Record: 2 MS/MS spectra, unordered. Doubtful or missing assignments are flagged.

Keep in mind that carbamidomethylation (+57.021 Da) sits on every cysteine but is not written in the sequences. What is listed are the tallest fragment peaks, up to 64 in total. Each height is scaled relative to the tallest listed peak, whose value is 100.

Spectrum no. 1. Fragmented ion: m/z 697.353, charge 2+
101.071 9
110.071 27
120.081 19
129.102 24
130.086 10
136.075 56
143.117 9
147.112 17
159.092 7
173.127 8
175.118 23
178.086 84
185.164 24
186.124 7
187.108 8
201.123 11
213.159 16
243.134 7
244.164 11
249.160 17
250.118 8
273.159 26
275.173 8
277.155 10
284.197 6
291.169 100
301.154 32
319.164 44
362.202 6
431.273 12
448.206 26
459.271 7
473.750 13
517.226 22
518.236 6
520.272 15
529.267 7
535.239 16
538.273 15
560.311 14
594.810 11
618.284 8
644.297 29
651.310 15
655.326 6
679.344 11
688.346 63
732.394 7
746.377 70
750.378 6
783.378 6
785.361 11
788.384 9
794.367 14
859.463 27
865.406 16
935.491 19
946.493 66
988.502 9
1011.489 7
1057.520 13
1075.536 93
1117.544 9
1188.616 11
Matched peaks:
- 147.112: y1+ +K
- 431.273: y3+ +QR
- 560.311: y4+ +E
- 746.377: y6+ +GE
- 859.463: y7+ +L
- 946.493: y8+ +S
- 473.750: y8++
- 1075.536: y9+ +E
- 538.273: y9++
- 1188.616: y10+ +L
- 594.810: y10++
- 319.164: b2+ +(ac)-YL
- 448.206: b3+ +E
- 535.239: b4+ +S
- 129.102: y1-H2O+
- 130.086: y1-NH3+
- 1057.520: y9-H2O+
- 529.267: y9-H2O++
- 301.154: b2-H2O+
- 517.226: b4-H2O+
- 178.086: a1+
- 291.169: a2+
- 688.346: prec-H2O++
- 173.127: internal SL-CO
- 201.123: internal SL
- 243.134: internal LE
- 101.071: imm(Q)
- 136.075: imm(Y)
Interpretation: (ac)-YLESLGEEQRK [favoured]

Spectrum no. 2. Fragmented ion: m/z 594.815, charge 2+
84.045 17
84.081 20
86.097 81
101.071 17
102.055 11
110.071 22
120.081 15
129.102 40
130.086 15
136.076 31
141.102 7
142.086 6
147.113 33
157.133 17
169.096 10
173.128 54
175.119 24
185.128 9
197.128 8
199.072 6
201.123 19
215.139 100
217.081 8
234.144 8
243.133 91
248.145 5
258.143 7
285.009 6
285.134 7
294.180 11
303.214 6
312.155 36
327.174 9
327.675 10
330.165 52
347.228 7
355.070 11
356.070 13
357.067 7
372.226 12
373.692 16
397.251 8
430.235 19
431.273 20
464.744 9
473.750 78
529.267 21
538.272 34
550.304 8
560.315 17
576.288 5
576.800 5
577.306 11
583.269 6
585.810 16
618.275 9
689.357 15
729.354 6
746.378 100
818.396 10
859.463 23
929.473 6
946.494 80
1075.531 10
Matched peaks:
- 147.113: y1+ +K
- 303.214: y2+ +R
- 431.273: y3+ +Q
- 560.315: y4+ +E
- 689.357: y5+ +E
- 746.378: y6+ +G
- 373.692: y6++
- 859.463: y7+ +L
- 430.235: y7++
- 946.494: y8+ +S
- 473.750: y8++
- 1075.531: y9+ +E
- 538.272: y9++
- 243.133: b2+ +LE
- 330.165: b3+ +S
- 129.102: y1-H2O+
- 130.086: y1-NH3+
- 729.354: y6-NH3+
- 929.473: y8-NH3+
- 464.744: y8-H2O++
- 529.267: y9-H2O++
- 312.155: b3-H2O+
- 215.139: a2+
- 585.810: prec-H2O++
- 173.128: internal SL-CO
- 199.072: internal ES-H2O
- 201.123: internal SL
- 217.081: internal ES
- 258.143: internal SLG
- 84.045: imm(E-H2O)
- 84.081: imm(K-NH3)
- 86.097: imm(L/I)
- 101.071: imm(Q)
- 102.055: imm(E)
Interpretation: LESLGEEQRK [secure]
Matched intensity: 77%
Stretches of unproven order: none

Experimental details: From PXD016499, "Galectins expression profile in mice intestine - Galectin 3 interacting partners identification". Sample origin: Mus musculus. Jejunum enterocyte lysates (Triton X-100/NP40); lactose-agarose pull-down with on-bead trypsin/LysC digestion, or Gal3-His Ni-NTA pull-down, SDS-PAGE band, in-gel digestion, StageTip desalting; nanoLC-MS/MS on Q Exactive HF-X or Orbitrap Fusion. The sample: strain: C57BL/6; material: jejunum enterocytes. Proteolytic enzyme: trypsin. The experiment used HCD for fragmentation.